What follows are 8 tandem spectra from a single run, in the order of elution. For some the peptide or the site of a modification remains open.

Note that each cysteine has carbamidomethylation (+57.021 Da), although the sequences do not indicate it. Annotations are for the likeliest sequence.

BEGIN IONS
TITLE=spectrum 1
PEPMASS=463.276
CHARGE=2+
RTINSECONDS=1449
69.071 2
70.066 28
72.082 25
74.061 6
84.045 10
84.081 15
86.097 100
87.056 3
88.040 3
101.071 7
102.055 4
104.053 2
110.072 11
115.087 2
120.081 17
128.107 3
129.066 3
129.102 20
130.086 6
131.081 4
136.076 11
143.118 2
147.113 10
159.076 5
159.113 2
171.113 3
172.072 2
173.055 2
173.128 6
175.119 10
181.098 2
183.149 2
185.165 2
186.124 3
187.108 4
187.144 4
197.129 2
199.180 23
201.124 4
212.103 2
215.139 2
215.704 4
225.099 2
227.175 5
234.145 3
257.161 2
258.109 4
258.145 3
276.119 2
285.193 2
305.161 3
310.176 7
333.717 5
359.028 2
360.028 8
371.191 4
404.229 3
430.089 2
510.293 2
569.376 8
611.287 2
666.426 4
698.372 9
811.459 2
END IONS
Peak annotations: imm(T) 74.06, imm(K-NH3) 84.08, imm(L/I) 86.10, y1-H2O 129.10, y1-NH3 130.09, imm(Y) 136.08, y1 147.11, a2 199.18, b2 227.18, internal TSS-H2O 258.11, internal TSS 276.12, y2 310.18, y4 510.29, y6 698.37, y7 811.46
Proposed sequence: ILTSSLYK isolated at M+1 [70%]

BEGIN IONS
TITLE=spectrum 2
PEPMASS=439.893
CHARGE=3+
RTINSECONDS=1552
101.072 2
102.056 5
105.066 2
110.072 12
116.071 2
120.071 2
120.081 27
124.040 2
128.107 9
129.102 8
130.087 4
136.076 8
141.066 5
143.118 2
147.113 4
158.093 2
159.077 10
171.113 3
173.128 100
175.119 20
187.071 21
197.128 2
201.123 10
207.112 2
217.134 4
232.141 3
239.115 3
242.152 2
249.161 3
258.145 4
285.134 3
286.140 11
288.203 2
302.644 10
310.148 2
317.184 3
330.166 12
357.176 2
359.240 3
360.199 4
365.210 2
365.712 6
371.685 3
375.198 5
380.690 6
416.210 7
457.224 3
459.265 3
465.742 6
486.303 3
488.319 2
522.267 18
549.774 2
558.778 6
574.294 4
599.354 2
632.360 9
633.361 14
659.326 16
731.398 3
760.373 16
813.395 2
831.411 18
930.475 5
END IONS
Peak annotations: imm(E) 102.06, imm(H) 110.07, imm(F) 120.08, internal IG-CO 143.12, y1-NH3 158.09, internal GE-CO 159.08, internal IG 171.11, a2 173.13, y1 175.12, internal GE 187.07, b2 201.12, internal TH 239.12, b3 258.15, internal HF 285.13, internal GEV 286.14, y5++ 330.17, internal GEVA 357.18, y6-H2O++ 371.69, y3 375.20, y6++ 380.69, y7++ 416.21, y8++ 465.74, y4 522.27, y10-H2O++ 549.77, y10++ 558.78, y5 659.33, y6 760.37, y7-H2O 813.40, y7 831.41, y8 930.48
Proposed sequence: SIGEVATHFAER isolated at M+1 [99%]
Modifications: none
Elemental formula: C57H89N17O19
Organism: Echinococcus multilocularis

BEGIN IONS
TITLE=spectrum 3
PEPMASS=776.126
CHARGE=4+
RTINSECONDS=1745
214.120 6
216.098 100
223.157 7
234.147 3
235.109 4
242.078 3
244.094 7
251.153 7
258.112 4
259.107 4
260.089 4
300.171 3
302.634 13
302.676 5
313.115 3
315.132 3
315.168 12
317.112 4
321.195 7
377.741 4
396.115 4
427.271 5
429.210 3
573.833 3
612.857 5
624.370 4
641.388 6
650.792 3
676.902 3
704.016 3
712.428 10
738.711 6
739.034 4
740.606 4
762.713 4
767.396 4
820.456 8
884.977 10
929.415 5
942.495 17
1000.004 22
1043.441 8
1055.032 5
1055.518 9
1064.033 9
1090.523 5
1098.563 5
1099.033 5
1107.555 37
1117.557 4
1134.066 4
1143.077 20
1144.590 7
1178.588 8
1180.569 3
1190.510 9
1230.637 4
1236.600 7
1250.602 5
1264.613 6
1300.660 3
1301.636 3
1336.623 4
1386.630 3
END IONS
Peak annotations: internal VN 214.12, b2 216.10, internal SGD-H2O 242.08, internal QD 244.09, internal SGD 260.09, internal GDAA 315.13, b3 315.17, y5++ 321.20, y6++ 377.74, y7++ 427.27, b4 429.21, y10++ 612.86, y5-NH3 624.37, y5 641.39, y11++ 676.90, y12++ 712.43, y19+++ 738.71, y14++ 820.46, y15++ 884.98, y16++ 942.50, y17++ 1000.00, y18-H2O++ 1055.03, y18-NH3++ 1055.52, y18++ 1064.03, y19-H2O++ 1098.56, y19-NH3++ 1099.03, y19++ 1107.56, y20-H2O++ 1134.07, y20++ 1143.08, y21++ 1178.59, y23++ 1264.61, y25++ 1336.62
Proposed sequence: SQVNGSGDAASQDDESEAKELEVIPNVRR isolated at M+1 [98%]
Modifications: none
Elemental formula: C125H206N40O52

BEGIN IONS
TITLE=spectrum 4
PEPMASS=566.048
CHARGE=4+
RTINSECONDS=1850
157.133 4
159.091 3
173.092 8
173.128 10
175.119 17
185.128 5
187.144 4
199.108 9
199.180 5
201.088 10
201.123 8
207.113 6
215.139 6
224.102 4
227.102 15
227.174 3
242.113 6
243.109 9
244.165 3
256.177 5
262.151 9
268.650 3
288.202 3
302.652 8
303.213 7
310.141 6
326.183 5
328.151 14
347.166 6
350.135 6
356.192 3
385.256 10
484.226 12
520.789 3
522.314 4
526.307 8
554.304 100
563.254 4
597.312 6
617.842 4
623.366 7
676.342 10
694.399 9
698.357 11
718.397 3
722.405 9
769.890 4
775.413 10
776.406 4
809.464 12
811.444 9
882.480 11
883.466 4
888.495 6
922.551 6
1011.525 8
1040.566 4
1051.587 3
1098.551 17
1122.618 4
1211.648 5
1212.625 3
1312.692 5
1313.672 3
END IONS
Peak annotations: internal AL-CO 157.13, internal EA-CO 173.09, internal LS-CO 173.13, y1 175.12, internal AL 185.13, internal TL-CO 187.14, internal PE-CO 199.11, internal EA 201.09, internal LS 201.12, internal TL 215.14, internal PE 227.10, b2 256.18, b5-H2O++ 268.65, internal PET-H2O 310.14, b6++ 326.18, internal PET 328.15, y3 347.17, y4 484.23, a5 526.31, b5 554.30, y5 597.31, a7 694.40, y6 698.36, b7 722.41, y14++ 769.89, y7 811.44, y8 882.48, y9 1011.53, y10 1098.55, y11 1211.65, y12 1312.69
Proposed sequence: RVPSNPAPETLSEALTIHGDR isolated at M+1 [99%]
Modifications: none
Elemental formula: C96H158N30O33
Organism: Echinococcus multilocularis

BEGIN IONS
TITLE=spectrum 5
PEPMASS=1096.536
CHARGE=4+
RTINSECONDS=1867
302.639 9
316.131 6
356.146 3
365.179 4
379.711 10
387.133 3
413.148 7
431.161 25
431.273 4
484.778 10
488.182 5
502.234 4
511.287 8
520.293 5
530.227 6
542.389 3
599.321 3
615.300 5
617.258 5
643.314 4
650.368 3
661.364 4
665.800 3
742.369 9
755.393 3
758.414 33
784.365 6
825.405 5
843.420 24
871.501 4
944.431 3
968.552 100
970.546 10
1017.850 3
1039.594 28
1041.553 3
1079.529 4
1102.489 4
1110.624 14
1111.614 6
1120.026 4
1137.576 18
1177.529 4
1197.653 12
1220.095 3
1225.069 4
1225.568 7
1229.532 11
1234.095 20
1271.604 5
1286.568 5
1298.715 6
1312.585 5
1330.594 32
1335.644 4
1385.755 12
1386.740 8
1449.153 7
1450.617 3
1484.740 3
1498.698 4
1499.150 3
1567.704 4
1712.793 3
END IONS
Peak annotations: internal PMS 316.13, internal PEE 356.15, y6++ 379.71, internal PCE 387.13, internal PMSD 431.16, y3 431.27, y8++ 484.78, internal TPCE 488.18, y9-H2O++ 511.29, y9++ 520.29, internal PMSDV 530.23, internal PMSDVS 617.26, b5 643.31, y5 661.36, b11++ 665.80, b6 742.37, y6 758.41, b7-H2O 825.41, b7 843.42, y7 871.50, y8 968.55, y29+++ 1017.85, y9 1039.59, y10 1110.62, b21++ 1177.53, y11 1197.65, b22-H2O++ 1225.07, b22-NH3++ 1225.57, b10 1229.53, b22++ 1234.10, y12 1298.72, b11-H2O 1312.59, b11 1330.59, y13 1385.76, b26++ 1449.15, b27++ 1498.70, b15 1712.79
Proposed sequence: IDEREVTPCETPPSTKPEESALPMSDVSTSAAPLPTEQKR isolated at M+2 [90%]
Modifications: only the fixed ones
Elemental formula: C184H302N50O69S2
Organism: Echinococcus multilocularis

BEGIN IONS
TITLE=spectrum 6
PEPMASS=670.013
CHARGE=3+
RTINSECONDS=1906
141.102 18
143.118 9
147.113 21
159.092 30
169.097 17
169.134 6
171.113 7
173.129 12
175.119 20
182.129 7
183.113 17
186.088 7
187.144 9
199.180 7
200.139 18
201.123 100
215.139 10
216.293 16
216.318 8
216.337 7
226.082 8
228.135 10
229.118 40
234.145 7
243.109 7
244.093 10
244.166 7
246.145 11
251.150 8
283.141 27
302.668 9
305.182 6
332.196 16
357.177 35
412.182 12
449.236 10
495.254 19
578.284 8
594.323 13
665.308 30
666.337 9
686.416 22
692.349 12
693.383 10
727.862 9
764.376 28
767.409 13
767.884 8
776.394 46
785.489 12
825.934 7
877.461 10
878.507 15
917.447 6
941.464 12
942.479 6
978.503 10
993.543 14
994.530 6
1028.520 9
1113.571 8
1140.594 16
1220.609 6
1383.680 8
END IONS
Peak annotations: internal PA-CO 141.10, y1 147.11, internal PA 169.10, internal AN 186.09, internal QV-CO 200.14, a2 201.12, internal NE-H2O 226.08, internal QV 228.14, b2 229.12, internal NE 244.09, internal PAN 283.14, y3 332.20, b3 357.18, internal PANE 412.18, y4 495.25, y5 594.32, y12++ 692.35, y6 693.38, y13++ 727.86, y14-NH3++ 767.88, y14++ 776.39, y15++ 825.93, y8 878.51, y9 993.54, y10 1140.59, y12 1383.68
Proposed sequence: DLQVPANEFDGKVVYGQK isolated at M+1 [99%]
Modifications: none
Elemental formula: C90H139N23O29
Organism: Echinococcus multilocularis

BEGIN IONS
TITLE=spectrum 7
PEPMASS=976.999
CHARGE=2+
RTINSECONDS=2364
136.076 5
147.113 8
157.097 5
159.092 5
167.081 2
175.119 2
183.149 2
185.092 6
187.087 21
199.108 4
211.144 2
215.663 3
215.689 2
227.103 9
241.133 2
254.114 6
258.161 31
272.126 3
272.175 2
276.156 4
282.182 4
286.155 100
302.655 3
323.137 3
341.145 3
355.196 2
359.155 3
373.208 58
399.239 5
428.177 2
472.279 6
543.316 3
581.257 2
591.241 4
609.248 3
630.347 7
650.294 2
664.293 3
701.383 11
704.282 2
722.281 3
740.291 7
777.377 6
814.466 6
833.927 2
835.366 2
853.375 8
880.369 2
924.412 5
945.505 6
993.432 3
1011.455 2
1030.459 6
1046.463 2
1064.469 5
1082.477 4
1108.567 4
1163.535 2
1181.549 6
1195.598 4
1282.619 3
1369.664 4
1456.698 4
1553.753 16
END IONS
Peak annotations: imm(Y) 136.08, y1 147.11, internal PS-CO 157.10, imm(W) 159.09, internal PS-H2O 167.08, internal LP-CO 183.15, internal PS 185.09, internal PE-CO 199.11, internal LP 211.14, internal PE 227.10, internal PSS-H2O 254.11, a2 258.16, internal PSS 272.13, y2 276.16, b2 286.16, y3-H2O 355.20, internal PSSS 359.16, y3 373.21, b3 399.24, y4 472.28, y5 543.32, internal PSSSSY 609.25, y6 630.35, y7 701.38, y15++ 777.38, y8 814.47, y16++ 833.93, y9 945.51, y10 1108.57, y11 1195.60, y13 1369.66, y14 1456.70, y15 1553.75
Proposed sequence: VWLPSSSSYMIASAVPEK isolated at M+1 [99%]
Modifications: none
Elemental formula: C89H138N20O27S
Organism: Echinococcus multilocularis

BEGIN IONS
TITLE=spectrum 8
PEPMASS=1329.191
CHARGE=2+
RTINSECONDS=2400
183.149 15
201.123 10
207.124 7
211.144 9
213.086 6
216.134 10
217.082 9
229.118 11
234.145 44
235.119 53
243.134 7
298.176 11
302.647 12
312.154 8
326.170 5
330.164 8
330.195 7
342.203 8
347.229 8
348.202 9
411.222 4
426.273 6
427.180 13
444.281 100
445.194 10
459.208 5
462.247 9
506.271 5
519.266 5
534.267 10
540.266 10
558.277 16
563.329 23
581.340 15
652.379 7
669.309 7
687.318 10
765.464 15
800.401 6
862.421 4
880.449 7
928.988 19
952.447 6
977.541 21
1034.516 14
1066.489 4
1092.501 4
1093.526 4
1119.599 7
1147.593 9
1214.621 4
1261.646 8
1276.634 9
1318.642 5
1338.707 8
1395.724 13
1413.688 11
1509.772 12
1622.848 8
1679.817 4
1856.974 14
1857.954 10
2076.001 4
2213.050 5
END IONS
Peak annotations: internal PI-CO 183.15, a2 201.12, internal PH-CO 207.12, internal PI 211.14, internal PD 213.09, y2-H2O 216.13, internal SE 217.08, b2 229.12, y2 234.15, internal PH 235.12, internal EL 243.13, internal PIS 298.18, internal LSE-H2O 312.15, internal PDL 326.17, internal LSE 330.16, b3 342.20, y3 347.23, internal PHL 348.20, b4-H2O 411.22, y4-H2O 426.27, y4 444.28, internal DLSE 445.19, internal SELE 459.21, internal PHLN 462.25, internal PHLNG 519.27, internal PDLAH 534.27, b5-H2O 540.27, b5 558.28, y5-H2O 563.33, y5 581.34, y6 652.38, y7 765.46, b7 800.40, y16++ 880.45, y17++ 928.99, y9 977.54, b9 1034.52, a10 1119.60, b10 1147.59, y22++ 1214.62, b11 1261.65, b12 1318.64, y12 1338.71, y13 1395.72, y14 1509.77, y15 1622.85, b15 1679.82, y17 1856.97, b19 2076.00
Proposed sequence: IDLSELEPHLNGPYTPDLAHPISK isolated at M+1 [95%]
Modifications: none
Elemental formula: C120H186N30O38
Organism: Echinococcus multilocularis

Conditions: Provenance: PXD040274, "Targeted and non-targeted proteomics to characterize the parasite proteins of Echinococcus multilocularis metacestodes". This sample is of Echinococcus multilocularis origin. Sample conditions: material: metacestode vesicle tissue; method: nanoLC C18, Q Exactive, data-dependent label-free. The sample was digested using trypsin. How were the ions fragmented? By HCD.